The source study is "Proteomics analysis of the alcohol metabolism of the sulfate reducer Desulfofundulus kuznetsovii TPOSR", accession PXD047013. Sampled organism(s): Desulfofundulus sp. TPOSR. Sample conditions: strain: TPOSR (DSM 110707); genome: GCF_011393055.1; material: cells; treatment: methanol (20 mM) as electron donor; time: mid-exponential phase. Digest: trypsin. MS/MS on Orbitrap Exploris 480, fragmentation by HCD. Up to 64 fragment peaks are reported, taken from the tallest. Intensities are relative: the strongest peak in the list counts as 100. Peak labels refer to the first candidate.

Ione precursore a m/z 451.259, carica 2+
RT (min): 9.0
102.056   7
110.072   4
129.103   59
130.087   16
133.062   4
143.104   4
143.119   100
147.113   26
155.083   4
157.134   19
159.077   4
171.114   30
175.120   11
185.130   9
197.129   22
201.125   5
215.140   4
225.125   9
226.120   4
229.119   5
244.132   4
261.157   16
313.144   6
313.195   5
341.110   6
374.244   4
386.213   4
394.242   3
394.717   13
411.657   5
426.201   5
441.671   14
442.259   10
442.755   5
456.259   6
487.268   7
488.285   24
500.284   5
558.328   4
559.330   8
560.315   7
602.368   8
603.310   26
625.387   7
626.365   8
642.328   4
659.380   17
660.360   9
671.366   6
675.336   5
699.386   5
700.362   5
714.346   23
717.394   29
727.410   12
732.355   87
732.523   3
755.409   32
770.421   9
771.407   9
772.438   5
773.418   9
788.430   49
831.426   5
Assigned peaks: 147.113 y1 +K, 602.368 y5, 717.394 y6 +D, 788.430 y7 +A, 394.717 y7++, 185.130 b2 +LA, 456.259 b4 +DR, 626.365 b6 +LG, 755.409 b7 +E, 129.103 y1-H2O, 130.087 y1-NH3, 699.386 y6-H2O, 700.362 y6-NH3, 770.421 y7-H2O, 771.407 y7-NH3, 157.134 a2, 727.410 a7, 442.259 precursor-H2O++, 102.056 imm E
Candidates, best first:
1. LADRLGEK | strong
Mods: none; Formula: C38H68N12O13; Bonds covered: 6 of 7; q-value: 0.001; Specificity: one end was not made by the enzyme; Order not shown by the fragments: L5-G6